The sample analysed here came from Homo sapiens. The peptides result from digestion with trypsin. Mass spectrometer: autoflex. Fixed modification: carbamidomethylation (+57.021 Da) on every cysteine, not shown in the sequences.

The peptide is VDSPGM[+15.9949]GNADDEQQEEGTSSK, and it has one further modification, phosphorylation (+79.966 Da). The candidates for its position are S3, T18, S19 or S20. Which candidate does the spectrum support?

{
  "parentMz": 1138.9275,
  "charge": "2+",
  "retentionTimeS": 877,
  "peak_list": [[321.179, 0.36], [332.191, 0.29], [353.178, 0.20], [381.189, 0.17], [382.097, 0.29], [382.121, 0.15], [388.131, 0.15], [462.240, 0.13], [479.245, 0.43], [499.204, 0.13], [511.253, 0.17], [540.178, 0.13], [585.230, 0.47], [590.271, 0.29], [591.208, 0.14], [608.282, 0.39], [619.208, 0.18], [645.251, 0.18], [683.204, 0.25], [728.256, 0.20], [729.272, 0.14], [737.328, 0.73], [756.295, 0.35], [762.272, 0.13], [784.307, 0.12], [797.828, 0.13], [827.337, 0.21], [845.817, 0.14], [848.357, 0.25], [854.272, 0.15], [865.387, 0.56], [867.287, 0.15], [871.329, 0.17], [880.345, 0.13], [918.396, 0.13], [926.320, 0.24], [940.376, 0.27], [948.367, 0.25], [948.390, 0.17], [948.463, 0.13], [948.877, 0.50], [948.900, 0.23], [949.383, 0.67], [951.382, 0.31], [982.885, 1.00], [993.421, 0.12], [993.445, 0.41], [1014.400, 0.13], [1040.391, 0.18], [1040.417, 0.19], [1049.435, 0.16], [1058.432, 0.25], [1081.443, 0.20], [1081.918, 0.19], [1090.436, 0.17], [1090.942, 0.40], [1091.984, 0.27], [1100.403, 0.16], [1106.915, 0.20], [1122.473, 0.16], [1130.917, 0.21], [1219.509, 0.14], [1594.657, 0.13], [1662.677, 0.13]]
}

Localization to S3 is in line with y5 at 479.245, y7 at 737.328 and y8 at 865.387; localization to T18 is not. S3, not S19, is consistent with y5 at 479.245, y7 at 737.328 and y8 at 865.387. y5 at 479.245, y7 at 737.328 and y8 at 865.387 can be matched with the modification on S3, but not with it on S20. The site is S3, that is, VDS[+79.9663]PGM[+15.9949]GNADDEQQEEGTSSK.

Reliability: fairly confident, 95%
What each peak is:
321.179  y3
382.097  b3
479.245  y5
585.230  b6-H3PO4
590.271  y6-H2O
608.282  y6
619.208  b6-CH4SO
683.204  b6
737.328  y7
756.295  b8-H3PO4
797.828  y15 2+
827.337  b9-H3PO4
848.357  y8-NH3
854.272  b8
865.387  y8
871.329  y16 2+
948.390  y18 2+
948.900  y18 2+ isotope
982.885  y19-H3PO4 2+
993.445  y9
1040.417  y20-H3PO4 2+
1122.473  y10
1219.509  y11-H2O
1594.657  y15